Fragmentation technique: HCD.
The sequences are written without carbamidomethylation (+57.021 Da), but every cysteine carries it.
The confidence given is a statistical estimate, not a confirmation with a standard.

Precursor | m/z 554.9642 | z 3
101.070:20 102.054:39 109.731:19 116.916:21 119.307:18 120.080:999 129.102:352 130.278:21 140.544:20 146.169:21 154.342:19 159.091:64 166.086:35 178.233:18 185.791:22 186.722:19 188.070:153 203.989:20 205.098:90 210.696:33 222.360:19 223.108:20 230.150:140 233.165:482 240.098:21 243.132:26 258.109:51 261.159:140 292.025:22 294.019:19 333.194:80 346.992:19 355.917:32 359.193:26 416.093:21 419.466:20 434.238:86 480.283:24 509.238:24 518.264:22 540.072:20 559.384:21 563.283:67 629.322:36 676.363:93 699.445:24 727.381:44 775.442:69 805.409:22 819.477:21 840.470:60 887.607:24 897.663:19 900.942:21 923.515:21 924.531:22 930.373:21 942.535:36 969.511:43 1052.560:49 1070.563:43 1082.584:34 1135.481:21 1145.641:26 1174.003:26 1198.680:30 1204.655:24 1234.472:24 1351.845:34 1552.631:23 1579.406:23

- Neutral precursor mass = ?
  M = (m/z − 1.00728) × 3 = 1661.871 Da.

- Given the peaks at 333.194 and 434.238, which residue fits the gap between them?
  It works out to 101.044, which fits threonine (T) (residue mass 101.048).

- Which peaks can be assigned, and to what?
  m/z 205.10: y1
m/z 333.19: y2
m/z 434.24: y3
m/z 563.28: y4
m/z 676.36: y5
m/z 775.44: y6
m/z 1145.64: y9
m/z 261.16: b2
m/z 518.26: b4
m/z 969.51: b8-18
m/z 1082.58: b9-18
m/z 233.17: a2
m/z 230.15: internal-TK
m/z 240.10: internal-EQ-18
m/z 258.11: internal-EQ
m/z 359.19: internal-ETK
m/z 101.07: imm(Q)
m/z 102.05: imm(E)
m/z 120.08: imm(F)
m/z 159.09: imm(W)

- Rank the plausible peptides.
  FLEQQNKVLETKW
Est. probability: 99%

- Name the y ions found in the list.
  y1, y2, y3, y4, y5, y6 and y9.

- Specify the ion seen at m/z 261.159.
  m/z 261.159 is due to b2, that is, the first 2 residues (FL), charge 1+.

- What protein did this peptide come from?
  Keratin, type II cytoskeletal 75 (KRT75, O95678), residues 169 to 181; number of other genes with the same peptide: 6.

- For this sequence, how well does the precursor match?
  m/z calculated: 554.9665. Resulting error: -4.2 ppm.